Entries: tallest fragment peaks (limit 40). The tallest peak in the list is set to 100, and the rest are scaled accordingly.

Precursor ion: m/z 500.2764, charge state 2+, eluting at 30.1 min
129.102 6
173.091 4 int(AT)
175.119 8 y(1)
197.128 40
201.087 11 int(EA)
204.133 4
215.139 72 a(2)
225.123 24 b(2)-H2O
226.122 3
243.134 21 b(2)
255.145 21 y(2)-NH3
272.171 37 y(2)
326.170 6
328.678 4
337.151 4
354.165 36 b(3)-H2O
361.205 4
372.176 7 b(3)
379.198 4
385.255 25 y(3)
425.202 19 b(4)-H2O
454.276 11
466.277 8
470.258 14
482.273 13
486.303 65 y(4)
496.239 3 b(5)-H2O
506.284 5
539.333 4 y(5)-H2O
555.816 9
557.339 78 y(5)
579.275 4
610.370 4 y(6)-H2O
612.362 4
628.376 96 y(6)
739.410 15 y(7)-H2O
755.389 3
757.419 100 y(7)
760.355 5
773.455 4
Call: ELEAATLPR - 65%; ELEAATIPR - 30%
Precursor neutral mass: 998.538 Da

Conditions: Protein cleavage by trypsin. Mass spectrometer: LTQ Orbitrap Elite. Fragmentation method: HCD.